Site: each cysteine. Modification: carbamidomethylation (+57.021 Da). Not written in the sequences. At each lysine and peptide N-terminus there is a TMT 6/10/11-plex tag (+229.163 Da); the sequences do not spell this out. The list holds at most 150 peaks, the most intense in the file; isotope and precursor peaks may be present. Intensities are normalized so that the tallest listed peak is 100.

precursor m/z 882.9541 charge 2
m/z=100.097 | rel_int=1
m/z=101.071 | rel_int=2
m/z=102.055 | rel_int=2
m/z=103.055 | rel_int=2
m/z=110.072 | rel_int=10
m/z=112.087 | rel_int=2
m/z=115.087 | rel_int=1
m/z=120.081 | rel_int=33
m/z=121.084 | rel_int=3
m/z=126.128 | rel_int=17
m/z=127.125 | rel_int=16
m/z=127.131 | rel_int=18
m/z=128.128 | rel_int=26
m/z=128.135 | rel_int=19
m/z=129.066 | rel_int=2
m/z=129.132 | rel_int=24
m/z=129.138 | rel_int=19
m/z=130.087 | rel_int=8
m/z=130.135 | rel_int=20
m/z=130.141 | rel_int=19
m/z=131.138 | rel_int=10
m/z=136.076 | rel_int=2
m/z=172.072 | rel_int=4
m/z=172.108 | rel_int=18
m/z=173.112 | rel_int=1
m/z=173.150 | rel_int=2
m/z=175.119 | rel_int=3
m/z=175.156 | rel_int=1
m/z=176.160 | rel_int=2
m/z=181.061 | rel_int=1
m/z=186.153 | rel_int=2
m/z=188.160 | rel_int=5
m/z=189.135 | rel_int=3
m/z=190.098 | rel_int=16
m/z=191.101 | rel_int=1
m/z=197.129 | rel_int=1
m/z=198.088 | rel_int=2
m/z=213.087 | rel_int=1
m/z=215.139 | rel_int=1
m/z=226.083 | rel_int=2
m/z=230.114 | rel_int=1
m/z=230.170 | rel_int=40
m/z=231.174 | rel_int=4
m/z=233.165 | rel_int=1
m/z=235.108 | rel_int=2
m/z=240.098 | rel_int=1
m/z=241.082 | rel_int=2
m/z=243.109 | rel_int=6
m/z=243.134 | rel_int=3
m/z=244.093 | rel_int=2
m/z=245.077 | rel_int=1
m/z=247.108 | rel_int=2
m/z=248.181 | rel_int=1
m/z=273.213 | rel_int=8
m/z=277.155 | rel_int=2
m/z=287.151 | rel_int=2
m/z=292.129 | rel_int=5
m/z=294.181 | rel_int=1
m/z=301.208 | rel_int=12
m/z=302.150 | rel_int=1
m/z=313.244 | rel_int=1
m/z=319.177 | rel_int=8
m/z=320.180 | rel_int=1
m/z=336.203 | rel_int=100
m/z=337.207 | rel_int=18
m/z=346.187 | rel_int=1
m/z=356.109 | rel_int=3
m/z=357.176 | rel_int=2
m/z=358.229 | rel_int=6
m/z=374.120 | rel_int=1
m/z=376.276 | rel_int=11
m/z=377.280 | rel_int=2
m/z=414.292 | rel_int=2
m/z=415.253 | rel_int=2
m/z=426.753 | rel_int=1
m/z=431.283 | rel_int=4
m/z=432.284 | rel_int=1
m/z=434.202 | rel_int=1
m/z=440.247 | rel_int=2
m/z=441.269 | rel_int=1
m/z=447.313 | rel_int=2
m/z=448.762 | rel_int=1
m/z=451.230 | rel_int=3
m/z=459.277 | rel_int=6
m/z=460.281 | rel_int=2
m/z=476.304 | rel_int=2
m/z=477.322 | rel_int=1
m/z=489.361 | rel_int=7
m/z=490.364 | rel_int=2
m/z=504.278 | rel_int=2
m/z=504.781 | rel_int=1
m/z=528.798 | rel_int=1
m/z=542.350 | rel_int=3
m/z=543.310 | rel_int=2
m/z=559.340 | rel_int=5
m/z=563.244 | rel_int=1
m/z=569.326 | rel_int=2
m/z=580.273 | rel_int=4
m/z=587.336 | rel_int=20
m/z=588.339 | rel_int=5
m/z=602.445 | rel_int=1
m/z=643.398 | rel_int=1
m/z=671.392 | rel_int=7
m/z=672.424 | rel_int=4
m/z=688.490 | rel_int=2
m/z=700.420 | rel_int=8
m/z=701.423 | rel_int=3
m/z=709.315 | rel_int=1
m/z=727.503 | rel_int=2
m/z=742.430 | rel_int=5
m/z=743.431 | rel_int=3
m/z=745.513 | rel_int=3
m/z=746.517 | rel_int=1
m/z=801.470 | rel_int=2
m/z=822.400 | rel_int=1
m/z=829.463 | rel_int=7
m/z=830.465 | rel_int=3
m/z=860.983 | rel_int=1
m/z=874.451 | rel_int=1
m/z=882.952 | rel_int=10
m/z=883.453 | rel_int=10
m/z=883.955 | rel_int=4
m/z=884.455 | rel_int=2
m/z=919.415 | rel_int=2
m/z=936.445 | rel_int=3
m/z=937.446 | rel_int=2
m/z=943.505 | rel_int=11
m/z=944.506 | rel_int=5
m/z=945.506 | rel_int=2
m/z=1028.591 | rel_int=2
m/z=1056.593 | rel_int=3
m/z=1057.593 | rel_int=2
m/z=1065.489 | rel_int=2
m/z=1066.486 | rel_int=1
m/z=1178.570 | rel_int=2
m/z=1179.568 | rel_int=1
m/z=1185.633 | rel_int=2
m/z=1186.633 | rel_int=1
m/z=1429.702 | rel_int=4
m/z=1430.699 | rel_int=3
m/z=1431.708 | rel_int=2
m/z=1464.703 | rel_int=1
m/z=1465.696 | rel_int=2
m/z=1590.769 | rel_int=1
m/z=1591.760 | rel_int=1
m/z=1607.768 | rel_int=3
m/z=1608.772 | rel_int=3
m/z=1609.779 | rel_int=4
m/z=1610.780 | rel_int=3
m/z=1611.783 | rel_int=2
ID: none found

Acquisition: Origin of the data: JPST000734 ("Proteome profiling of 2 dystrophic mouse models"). The sample was taken from Mus musculus. Sample conditions: strain: C57BL/6 background; material: tibialis anterior muscle; health: mixed: healthy and Duchenne muscular dystrophy models; multiplexed genotypes: wild type, mdx, mdx52 (3 mice each); fraction: IEF fraction 45. Digestion protease: trypsin. MS/MS on Q Exactive, fragmentation by HCD.